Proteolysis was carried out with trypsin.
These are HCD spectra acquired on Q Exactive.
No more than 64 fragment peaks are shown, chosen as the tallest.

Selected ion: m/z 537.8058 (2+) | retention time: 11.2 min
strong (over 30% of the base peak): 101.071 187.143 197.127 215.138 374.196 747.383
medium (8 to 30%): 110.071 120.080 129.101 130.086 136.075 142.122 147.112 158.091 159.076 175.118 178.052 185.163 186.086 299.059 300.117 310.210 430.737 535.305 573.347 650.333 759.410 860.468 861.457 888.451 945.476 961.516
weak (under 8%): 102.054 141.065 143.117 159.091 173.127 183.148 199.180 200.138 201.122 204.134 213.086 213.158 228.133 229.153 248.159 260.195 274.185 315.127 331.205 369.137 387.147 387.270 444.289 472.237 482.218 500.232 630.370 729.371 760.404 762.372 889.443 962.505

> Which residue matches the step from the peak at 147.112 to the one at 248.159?
They sit 101.047 apart, and that matches threonine (T) (residue mass 101.048).

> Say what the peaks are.
747.38 is y7, 197.13 is b2-H2O, 187.14 is a2, 374.20 is y7^2, 215.14 is b2, 860.47 is y8, 129.10 is y1-H2O, 147.11 is y1, 535.31 is y5, 310.21 is b3-H2O, 961.52 is y9, 650.33 is y6, 430.74 is y8^2, 130.09 is y1-NH3, 300.12 is PDS internal, 248.16 is y2, 729.37 is y7-H2O, 387.15 is PDSS internal, 500.23 is PDSSI internal, 213.09 is PD internal, 173.13 is SI-CO internal, 201.12 is SI internal

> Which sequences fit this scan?
ITLPDSSITK
ID confidence: almost certain, 99%

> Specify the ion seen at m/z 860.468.
m/z 860.468 is due to y8, that is, the last 8 residues (LPDSSITK), charge 1+.

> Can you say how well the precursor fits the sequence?
The calculated value is m/z 537.8057, and the resulting error is +0.2 ppm.

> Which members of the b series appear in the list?
b2.

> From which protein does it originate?
Ras-interacting protein RIP3 (ripA, Q9Y0C9, Dictyostelium discoideum), residues 652 to 661.